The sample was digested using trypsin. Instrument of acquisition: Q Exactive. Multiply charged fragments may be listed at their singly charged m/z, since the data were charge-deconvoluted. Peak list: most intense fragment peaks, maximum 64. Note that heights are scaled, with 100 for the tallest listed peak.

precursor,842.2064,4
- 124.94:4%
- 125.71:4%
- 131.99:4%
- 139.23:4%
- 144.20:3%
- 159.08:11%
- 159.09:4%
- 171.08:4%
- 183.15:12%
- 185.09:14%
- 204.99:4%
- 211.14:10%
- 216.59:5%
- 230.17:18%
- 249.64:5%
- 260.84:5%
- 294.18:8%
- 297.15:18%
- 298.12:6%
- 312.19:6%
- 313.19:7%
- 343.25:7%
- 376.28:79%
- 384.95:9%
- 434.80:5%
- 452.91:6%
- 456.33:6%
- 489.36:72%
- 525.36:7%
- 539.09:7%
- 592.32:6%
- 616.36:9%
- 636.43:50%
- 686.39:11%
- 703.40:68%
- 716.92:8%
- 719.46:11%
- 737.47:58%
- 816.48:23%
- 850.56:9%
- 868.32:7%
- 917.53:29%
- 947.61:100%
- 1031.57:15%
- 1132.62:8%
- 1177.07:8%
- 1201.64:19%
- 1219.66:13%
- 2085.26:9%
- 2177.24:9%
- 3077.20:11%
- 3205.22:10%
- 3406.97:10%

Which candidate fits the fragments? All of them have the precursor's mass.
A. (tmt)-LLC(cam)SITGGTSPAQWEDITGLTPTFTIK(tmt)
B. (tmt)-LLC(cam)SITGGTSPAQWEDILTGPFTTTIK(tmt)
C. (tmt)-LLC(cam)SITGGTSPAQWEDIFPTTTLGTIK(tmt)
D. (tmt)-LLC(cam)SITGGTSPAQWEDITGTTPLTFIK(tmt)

Answer: D ((tmt)-LLC(cam)SITGGTSPAQWEDITGTTPLTFIK(tmt)). Number of matched b and y ions: 12 for A, 11 for B, 11 for C and 15 for D.

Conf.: high, 99%
Interpreted peaks: 376.28 y(1); 489.36 y(2); 636.43 y(3); 737.47 y(4); 850.56 y(5); 947.61 y(6); 343.25 b(1); 456.33 b(2); 616.36 b(3); 703.40 b(4); 816.48 b(5); 917.53 b(6); 1031.57 b(8); 1132.62 b(9); 1219.66 b(10); 719.46 y(4)-H2O; 1201.64 b(10)-H2O; 159.08 int(TG); 183.15 int(PL-CO); 185.09 int(SP); 211.14 int(PL); 294.18 int(TPL-H2O); 297.15 int(PAQ); 312.19 int(TPL); 159.09 immonium W; 230.17 intact tag